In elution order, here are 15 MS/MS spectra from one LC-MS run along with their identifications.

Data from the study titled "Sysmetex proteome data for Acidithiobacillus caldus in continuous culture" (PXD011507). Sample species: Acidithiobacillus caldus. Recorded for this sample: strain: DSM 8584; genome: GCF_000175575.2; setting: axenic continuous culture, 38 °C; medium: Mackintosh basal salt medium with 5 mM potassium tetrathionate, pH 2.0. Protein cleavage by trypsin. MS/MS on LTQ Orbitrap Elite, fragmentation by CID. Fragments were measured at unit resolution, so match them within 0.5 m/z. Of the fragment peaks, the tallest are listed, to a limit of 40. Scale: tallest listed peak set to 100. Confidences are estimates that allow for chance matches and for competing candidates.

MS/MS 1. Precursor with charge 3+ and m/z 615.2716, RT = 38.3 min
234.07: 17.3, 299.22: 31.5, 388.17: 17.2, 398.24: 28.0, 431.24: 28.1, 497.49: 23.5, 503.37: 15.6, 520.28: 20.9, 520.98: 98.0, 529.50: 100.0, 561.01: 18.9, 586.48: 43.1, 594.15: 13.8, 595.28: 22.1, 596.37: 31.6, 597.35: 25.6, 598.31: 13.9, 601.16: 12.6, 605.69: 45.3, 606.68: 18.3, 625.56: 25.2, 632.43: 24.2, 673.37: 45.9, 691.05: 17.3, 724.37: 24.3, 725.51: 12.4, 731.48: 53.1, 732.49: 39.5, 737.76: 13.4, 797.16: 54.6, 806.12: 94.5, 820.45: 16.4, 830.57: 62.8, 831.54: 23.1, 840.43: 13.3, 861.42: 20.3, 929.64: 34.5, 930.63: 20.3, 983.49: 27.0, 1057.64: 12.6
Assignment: TREGNDFYHEMTESK
Probability correct: 99%
Runners-up: none close
Labelled peaks:
* 234.07 = y2
* 431.24 = y7++
* 561.01 = b9++
* 586.48 = y9++
* 595.28 = y5
* 625.56 = b10++
* 673.37 = b6
* 691.05 = b11++
* 724.37 = y6
* 725.51 = y6 iso1
* 806.12 = b13++
* 820.45 = b7
* 840.43 = b14-H2O++
* 861.42 = y7
* 983.49 = b8

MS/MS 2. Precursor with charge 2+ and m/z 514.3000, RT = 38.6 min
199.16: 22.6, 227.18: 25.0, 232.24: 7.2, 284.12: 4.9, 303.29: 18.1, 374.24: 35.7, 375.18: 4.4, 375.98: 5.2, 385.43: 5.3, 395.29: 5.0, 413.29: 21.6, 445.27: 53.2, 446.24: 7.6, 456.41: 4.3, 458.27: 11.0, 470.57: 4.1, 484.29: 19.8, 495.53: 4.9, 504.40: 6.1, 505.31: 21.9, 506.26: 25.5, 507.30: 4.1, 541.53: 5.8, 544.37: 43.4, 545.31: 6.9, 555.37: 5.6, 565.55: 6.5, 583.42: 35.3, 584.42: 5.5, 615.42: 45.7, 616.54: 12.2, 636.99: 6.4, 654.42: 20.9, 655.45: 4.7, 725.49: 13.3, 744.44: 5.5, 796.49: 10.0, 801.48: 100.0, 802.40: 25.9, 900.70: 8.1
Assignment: LLGEAVAAAGR
Probability correct: 99%
Runners-up: none close
Labelled peaks:
* 199.16 = a2
* 227.18 = b2
* 232.24 = y2
* 284.12 = b3
* 303.29 = y3
* 374.24 = y4
* 375.18 = y4 iso1
* 385.43 = a4
* 395.29 = b4-H2O
* 413.29 = b4
* 445.27 = y5
* 446.24 = y5 iso1
* 456.41 = a5
* 484.29 = b5
* 505.31 = precursor-H2O++
* 544.37 = y6
* 545.31 = y6 iso1
* 555.37 = a6
* 583.42 = b6
* 584.42 = b6 iso1
* 615.42 = y7
* 616.54 = y7 iso1
* 654.42 = b7
* 655.45 = b7 iso1
* 725.49 = b8
* 744.44 = y8
* 796.49 = b9
* 801.48 = y9
* 802.40 = y9 iso1

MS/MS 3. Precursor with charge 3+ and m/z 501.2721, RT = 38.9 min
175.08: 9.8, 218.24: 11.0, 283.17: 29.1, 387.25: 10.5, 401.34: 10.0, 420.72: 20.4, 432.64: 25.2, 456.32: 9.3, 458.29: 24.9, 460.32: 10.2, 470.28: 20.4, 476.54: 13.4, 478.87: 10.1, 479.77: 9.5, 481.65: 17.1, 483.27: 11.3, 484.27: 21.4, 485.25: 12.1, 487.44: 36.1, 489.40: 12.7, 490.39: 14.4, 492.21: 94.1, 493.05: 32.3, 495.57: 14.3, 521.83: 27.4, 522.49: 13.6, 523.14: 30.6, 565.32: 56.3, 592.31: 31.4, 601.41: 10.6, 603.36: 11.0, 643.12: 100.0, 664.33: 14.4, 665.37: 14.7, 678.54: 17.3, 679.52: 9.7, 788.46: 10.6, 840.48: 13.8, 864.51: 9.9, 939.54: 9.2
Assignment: RTAEERLADLEAK
Probability correct: 90%
Runners-up: none close
Labelled peaks:
* 218.24 = y2
* 458.29 = b4 or y8++
* 460.32 = y4
* 495.57 = precursor-H2O+++
* 521.83 = b9++
* 523.14 = y9++
* 643.12 = b11++
* 678.54 = b12++

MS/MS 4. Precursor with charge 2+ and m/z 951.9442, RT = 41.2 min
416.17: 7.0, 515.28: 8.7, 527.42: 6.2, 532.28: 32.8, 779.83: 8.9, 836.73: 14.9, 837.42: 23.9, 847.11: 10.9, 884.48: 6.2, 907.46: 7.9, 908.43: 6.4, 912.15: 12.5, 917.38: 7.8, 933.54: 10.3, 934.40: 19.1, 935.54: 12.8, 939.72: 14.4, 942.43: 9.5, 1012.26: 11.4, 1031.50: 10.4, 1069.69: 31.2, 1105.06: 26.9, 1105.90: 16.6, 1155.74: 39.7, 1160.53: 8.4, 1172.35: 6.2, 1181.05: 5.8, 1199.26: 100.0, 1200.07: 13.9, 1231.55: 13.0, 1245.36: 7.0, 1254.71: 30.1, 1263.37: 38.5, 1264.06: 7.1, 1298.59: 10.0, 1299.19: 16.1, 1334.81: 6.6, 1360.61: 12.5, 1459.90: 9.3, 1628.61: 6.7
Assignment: NDDVVEAEFEEVHDKK
Probability correct: 90%
Runners-up: none close
Labelled peaks:
* 416.17 = a4
* 515.28 = a5
* 527.42 = y4
* 779.83 = y13++
* 837.42 = y14++
* 884.48 = y7
* 1031.50 = y8
* 1160.53 = y9
* 1231.55 = y10
* 1360.61 = y11
* 1459.90 = y12
* 1628.61 = b14

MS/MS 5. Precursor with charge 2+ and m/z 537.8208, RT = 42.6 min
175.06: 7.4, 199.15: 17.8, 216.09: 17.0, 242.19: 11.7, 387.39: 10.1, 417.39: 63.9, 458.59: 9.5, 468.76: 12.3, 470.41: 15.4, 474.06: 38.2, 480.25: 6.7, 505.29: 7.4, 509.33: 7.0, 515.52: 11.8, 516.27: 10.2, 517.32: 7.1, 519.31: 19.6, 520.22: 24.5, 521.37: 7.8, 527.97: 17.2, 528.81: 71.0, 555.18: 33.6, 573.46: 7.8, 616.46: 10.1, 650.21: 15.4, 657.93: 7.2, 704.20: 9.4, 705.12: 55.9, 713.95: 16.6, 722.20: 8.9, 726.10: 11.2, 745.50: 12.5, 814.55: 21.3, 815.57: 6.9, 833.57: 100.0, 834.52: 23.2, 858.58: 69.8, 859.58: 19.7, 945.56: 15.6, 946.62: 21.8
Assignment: KLPYADVLR
Probability correct: 99%
Runners-up: none close
Labelled peaks:
* 175.06 = y1
* 242.19 = b2
* 387.39 = y3
* 417.39 = y7++
* 474.06 = y8++
* 528.81 = precursor-H2O++
* 833.57 = y7
* 834.52 = y7 iso1
* 946.62 = y8

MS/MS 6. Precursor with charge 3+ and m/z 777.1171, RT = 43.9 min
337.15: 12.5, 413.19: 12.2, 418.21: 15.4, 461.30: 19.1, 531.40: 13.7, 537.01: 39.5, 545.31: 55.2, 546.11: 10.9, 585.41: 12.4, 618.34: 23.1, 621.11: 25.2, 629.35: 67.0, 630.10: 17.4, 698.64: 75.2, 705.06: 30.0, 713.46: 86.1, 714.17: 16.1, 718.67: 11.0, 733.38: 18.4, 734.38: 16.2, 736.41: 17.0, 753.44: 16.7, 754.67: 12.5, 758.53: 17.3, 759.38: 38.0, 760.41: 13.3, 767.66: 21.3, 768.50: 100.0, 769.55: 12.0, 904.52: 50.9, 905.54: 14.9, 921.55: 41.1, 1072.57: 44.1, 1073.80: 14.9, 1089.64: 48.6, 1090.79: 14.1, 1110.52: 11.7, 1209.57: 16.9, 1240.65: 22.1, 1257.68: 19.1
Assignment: VAAKPTPAPAPAPAPAPAPIAPVEK
Probability correct: 90%
Runners-up: none close
Labelled peaks:
* 461.30 = y9++
* 537.01 = b12++
* 545.31 = y11++
* 585.41 = b13++
* 621.11 = b14++
* 629.35 = y13++
* 705.06 = b16++
* 713.46 = y15++
* 736.41 = b8
* 753.44 = y7
* 904.52 = b10
* 905.54 = b10 iso1
* 921.55 = y9
* 1072.57 = b12
* 1089.64 = y11
* 1090.79 = y11 iso1
* 1240.65 = b14
* 1257.68 = y13

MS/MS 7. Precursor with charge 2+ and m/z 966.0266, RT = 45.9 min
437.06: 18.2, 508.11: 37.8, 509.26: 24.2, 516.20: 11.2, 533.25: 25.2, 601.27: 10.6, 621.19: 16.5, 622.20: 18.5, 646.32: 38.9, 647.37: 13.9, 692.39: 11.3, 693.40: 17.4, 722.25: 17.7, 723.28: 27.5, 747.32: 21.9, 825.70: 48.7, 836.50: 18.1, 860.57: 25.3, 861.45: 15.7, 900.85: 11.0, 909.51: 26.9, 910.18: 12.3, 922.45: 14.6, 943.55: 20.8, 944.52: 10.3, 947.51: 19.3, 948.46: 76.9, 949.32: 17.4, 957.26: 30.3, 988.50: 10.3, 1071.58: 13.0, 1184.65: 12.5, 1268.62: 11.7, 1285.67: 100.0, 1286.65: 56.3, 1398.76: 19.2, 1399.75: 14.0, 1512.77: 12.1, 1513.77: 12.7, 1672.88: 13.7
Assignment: IPAHNLPTVQLGNSNDLK
Probability correct: 99%
Runners-up: none close
Labelled peaks:
* 516.20 = b5-NH3
* 533.25 = b5
* 646.32 = b6
* 647.37 = b6 iso1
* 747.32 = y7
* 825.70 = y15++
* 836.50 = b16++
* 860.57 = y8
* 861.45 = y8 iso1
* 909.51 = y17++
* 943.55 = b9
* 944.52 = b9 iso1
* 957.26 = precursor-H2O++
* 988.50 = y9
* 1071.58 = b10
* 1184.65 = b11
* 1268.62 = y12-NH3
* 1285.67 = y12
* 1286.65 = y12 iso1
* 1398.76 = y13
* 1399.75 = y13 iso1
* 1512.77 = y14
* 1513.77 = y14 iso1

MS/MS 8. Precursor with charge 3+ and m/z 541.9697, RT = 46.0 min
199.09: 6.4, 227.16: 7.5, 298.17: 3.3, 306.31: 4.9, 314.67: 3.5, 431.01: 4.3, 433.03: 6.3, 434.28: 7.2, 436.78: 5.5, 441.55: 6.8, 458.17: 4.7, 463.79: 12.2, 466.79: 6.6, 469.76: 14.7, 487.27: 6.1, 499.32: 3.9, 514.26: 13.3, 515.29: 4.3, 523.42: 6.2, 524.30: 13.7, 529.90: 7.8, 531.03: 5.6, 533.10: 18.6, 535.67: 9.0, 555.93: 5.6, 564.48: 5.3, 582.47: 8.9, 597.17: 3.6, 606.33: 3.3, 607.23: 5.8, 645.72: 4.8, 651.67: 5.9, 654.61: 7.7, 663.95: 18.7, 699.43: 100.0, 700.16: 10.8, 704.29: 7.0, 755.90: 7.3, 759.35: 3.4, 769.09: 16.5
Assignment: LLAYAEAHQIPIER
Probability correct: 90%
Runners-up: none close
Labelled peaks:
* 199.09 = a2
* 227.16 = b2
* 298.17 = b3
* 499.32 = b9++
* 514.26 = y4
* 515.29 = y4 iso1
* 555.93 = b10++
* 582.47 = y10++
* 663.95 = y11++
* 699.43 = y12++
* 755.90 = y13++

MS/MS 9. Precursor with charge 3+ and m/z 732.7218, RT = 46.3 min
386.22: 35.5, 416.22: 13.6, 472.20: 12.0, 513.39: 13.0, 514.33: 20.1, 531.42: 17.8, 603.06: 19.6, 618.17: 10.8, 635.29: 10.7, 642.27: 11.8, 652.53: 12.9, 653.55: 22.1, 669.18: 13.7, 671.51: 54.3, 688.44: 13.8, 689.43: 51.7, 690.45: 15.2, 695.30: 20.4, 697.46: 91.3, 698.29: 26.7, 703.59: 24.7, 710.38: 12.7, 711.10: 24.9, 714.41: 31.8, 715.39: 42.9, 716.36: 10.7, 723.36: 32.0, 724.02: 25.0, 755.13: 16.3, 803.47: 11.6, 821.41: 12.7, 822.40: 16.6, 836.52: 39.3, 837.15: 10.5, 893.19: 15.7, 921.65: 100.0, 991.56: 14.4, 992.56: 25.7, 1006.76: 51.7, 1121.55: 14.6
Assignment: LAGLGLYDGPQPKDPVDRER
Probability correct: 90%
Runners-up: none close
Labelled peaks:
* 386.22 = y6++
* 652.53 = y17+++
* 669.18 = y11++
* 671.51 = y18+++
* 688.44 = b7
* 695.30 = y19+++
* 697.46 = y12++
* 755.13 = y13++
* 803.47 = b8
* 836.52 = y14++
* 893.19 = y15++
* 921.65 = y16++
* 1006.76 = y18++

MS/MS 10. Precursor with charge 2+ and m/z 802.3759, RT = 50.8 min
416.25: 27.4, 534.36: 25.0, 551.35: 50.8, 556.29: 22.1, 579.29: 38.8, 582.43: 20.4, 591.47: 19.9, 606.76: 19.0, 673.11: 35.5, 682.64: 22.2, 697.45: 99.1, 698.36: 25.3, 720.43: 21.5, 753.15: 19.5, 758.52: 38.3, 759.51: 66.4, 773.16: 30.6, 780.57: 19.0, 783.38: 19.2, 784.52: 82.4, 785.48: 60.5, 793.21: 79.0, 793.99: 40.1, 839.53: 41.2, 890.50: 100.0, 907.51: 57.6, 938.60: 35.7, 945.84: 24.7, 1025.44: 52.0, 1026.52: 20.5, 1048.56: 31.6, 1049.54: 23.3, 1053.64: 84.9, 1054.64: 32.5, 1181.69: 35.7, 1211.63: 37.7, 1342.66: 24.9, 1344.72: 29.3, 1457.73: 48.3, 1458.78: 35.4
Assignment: GSMFRPGPAFYMDK
Probability correct: 90%
Runners-up: none close
Labelled peaks:
* 551.35 = a5
* 556.29 = y4
* 579.29 = b5
* 582.43 = y10-H2O++
* 591.47 = y10++
* 720.43 = b13-H2O++
* 793.21 = precursor-H2O++
* 1025.44 = y9
* 1026.52 = y9 iso1
* 1048.56 = b10
* 1049.54 = b10 iso1
* 1181.69 = y10
* 1211.63 = b11
* 1342.66 = b12
* 1457.73 = b13
* 1458.78 = b13 iso1

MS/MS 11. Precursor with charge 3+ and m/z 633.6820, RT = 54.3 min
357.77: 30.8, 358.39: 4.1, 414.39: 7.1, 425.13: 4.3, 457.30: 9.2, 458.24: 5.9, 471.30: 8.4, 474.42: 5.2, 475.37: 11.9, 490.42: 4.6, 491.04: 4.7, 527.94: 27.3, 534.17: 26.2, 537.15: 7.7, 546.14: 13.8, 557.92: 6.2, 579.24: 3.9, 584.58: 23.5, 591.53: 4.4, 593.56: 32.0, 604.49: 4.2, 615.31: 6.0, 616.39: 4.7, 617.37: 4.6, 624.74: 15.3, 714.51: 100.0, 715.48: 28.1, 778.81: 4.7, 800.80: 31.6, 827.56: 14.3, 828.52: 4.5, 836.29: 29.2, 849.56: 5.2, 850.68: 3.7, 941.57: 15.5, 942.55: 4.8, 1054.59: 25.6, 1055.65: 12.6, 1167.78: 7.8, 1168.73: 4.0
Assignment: EVAPQDRYLIPEEVLK
Probability correct: 90%
Runners-up: none close
Labelled peaks:
* 357.77 = y6++
* 414.39 = y7++
* 527.94 = b9-H2O++
* 534.17 = y13+++
* 557.92 = y14+++
* 584.58 = b10-H2O++
* 593.56 = b10++
* 714.51 = y6
* 715.48 = y6 iso1
* 800.80 = y13++
* 827.56 = y7
* 828.52 = y7 iso1
* 836.29 = y14++
* 941.57 = b8-H2O
* 942.55 = b8-H2O iso1
* 1054.59 = b9-H2O
* 1055.65 = b9-H2O iso1

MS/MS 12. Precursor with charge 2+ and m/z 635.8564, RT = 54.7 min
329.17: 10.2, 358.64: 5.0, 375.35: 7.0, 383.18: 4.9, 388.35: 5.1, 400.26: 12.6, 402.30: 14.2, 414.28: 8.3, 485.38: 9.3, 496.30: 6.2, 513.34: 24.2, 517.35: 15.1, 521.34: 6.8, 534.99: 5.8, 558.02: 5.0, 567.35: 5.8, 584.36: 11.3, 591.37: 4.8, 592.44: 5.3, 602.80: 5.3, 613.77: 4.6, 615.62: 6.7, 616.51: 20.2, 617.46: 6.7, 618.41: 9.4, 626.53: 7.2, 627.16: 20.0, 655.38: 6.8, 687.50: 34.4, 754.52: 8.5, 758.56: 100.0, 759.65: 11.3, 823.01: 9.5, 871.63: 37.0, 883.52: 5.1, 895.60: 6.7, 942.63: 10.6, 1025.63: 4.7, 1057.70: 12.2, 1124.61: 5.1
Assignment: VNDAIAAVEAAVK
Probability correct: 99%
Runners-up: none close
Labelled peaks:
* 329.17 = b3
* 383.18 = b4-NH3
* 388.35 = y4
* 400.26 = b4
* 485.38 = a5
* 496.30 = b5-NH3
* 513.34 = b5
* 517.35 = y5
* 567.35 = b6-NH3
* 584.36 = b6
* 616.51 = y6
* 617.46 = y6 iso1
* 627.16 = precursor-H2O++
* 655.38 = b7
* 687.50 = y7
* 754.52 = b8
* 758.56 = y8
* 759.65 = y8 iso1
* 871.63 = y9
* 883.52 = b9
* 942.63 = y10
* 1025.63 = b11
* 1057.70 = y11
* 1124.61 = b12

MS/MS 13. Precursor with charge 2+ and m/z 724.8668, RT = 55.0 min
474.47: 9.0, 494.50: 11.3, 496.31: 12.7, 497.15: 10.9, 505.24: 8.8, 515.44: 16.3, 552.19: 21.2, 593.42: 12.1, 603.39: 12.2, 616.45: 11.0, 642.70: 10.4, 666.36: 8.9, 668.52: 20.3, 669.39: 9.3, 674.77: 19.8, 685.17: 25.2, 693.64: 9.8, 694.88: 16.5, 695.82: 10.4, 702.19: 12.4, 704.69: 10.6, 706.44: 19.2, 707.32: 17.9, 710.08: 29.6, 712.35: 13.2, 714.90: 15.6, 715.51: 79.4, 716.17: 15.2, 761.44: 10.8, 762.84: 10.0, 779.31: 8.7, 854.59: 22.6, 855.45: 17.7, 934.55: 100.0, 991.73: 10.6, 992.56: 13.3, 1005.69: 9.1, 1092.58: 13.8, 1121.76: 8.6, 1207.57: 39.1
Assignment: IQDSAPYAEWLR
Probability correct: 99%
Runners-up: none close
Labelled peaks:
* 474.47 = y3
* 515.44 = b5
* 603.39 = y4
* 668.52 = y11++
* 715.51 = precursor-H2O++
* 934.55 = y7
* 1005.69 = y8
* 1092.58 = y9
* 1207.57 = y10

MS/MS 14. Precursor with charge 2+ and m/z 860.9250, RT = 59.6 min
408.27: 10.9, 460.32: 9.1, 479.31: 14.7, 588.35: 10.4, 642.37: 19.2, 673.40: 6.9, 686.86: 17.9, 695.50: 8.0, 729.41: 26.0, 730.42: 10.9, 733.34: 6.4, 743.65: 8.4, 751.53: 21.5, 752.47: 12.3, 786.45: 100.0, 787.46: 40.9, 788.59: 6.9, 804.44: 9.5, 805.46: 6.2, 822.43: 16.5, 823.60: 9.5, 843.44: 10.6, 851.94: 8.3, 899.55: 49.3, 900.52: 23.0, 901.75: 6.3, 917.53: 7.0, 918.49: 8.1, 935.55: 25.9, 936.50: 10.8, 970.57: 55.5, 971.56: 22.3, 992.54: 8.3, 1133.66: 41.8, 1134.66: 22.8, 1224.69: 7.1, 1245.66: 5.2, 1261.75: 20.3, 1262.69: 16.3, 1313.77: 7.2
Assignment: MSLQQYALGSYAFNK
Probability correct: 99%
Runners-up: none close
Labelled peaks:
* 408.27 = y3
* 460.32 = b4
* 479.31 = y4
* 588.35 = b5
* 642.37 = y5
* 695.50 = y12++
* 729.41 = y6
* 730.42 = y6 iso1
* 733.34 = b6-H2O
* 751.53 = b6
* 752.47 = b6 iso1
* 786.45 = y7
* 787.46 = y7 iso1
* 804.44 = b7-H2O
* 822.43 = b7
* 823.60 = b7 iso1
* 851.94 = precursor-H2O++
* 899.55 = y8
* 900.52 = y8 iso1
* 917.53 = b8-H2O
* 918.49 = b8-NH3
* 935.55 = b8
* 936.50 = b8 iso1
* 970.57 = y9
* 971.56 = y9 iso1
* 992.54 = b9
* 1133.66 = y10
* 1134.66 = y10 iso1
* 1224.69 = b11-H2O
* 1261.75 = y11
* 1262.69 = y11 iso1
* 1313.77 = b12

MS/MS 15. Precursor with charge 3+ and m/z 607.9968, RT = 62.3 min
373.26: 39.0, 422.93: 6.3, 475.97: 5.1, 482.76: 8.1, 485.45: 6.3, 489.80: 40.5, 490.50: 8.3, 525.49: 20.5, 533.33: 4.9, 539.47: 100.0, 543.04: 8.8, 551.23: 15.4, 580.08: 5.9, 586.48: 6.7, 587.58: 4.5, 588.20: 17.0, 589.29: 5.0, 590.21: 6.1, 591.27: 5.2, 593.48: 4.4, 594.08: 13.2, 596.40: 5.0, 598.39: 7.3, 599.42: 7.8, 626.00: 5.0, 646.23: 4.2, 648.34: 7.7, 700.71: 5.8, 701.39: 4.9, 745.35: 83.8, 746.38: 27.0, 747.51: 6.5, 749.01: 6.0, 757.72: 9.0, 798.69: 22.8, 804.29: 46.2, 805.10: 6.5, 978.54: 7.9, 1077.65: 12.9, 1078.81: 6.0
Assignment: LAGHLPFEIVPGEGMVR
Probability correct: 90%
Runners-up: none close
Labelled peaks:
* 373.26 = y7++
* 422.93 = y8++
* 489.80 = b9++
* 539.47 = b10++
* 588.20 = b11++
* 648.34 = y6
* 745.35 = y7
* 746.38 = y7 iso1
* 978.54 = b9
* 1077.65 = b10
* 1078.81 = b10 iso1